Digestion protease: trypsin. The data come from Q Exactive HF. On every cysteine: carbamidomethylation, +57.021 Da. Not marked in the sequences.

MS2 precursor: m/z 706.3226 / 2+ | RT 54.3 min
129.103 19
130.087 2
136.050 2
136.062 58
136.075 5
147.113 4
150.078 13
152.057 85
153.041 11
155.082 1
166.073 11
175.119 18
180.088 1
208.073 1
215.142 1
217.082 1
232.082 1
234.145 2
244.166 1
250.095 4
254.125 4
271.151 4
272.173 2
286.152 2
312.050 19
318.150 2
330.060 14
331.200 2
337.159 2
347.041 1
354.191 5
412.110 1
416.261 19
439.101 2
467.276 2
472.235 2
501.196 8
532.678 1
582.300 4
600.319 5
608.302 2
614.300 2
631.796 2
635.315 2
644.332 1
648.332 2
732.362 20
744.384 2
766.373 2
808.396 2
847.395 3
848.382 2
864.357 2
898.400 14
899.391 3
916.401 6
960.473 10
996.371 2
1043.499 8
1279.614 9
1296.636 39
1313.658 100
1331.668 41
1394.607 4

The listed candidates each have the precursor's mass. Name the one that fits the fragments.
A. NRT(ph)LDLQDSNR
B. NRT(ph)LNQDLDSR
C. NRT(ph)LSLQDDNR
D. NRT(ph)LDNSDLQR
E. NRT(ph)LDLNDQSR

NRT(ph)LDNSDLQR, choice D.

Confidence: almost certain
Peak identities:
- y1, 175.119
- b2-NH3, 254.125
- b2, 271.151
- y2-NH3, 286.152
- b3-H3PO4, 354.191
- y3, 416.261
- b4-H3PO4, 467.276
- b5-H3PO4, 582.300
- y6, 732.362
- y7, 847.395
- b8-H3PO4, 898.400
- y8, 960.473
- b8, 996.371